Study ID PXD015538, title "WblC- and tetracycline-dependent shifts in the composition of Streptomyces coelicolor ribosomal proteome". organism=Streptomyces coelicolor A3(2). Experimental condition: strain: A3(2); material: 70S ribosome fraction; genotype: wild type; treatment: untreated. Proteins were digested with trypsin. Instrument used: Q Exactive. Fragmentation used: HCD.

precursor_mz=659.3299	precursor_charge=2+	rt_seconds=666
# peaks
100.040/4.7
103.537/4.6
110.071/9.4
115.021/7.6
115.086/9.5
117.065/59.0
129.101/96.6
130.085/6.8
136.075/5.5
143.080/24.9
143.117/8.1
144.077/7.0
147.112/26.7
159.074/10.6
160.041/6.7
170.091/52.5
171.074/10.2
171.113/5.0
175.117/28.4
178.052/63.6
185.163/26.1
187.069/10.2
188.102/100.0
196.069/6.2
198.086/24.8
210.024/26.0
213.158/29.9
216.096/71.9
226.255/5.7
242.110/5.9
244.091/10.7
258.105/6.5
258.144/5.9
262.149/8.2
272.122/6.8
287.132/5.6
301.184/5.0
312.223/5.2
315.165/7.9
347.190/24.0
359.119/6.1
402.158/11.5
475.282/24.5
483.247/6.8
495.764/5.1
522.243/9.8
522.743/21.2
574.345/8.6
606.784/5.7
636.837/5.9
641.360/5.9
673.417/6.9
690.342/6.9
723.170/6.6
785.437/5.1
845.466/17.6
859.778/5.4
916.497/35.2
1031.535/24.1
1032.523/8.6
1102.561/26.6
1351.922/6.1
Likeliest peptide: [Carbamidomethyl]-SAADAGDVVKAEK, medium
Precursor neutral mass: 1316.645 Da
Interpreted peaks: internal AA-CO 115.086, a1+ 117.065, y1-H2O+ 129.101, y1-NH3+ 130.085, internal AA 143.080, y1+ 147.112, internal AD-CO 159.074, internal AD 187.069, a2+ 188.102, b2-H2O+ 198.086, b2+ 216.096, internal DAG 244.091, internal AAD 258.105, y2-H2O+ 258.144, internal GDV 272.122, b3+ 287.132, y3+ 347.190, internal DAGD 359.119, b4+ 402.158, y4+ 475.282, y5+ 574.345, y6+ 673.417, y8+ 845.466, y9+ 916.497, y10+ 1031.535, y11+ 1102.561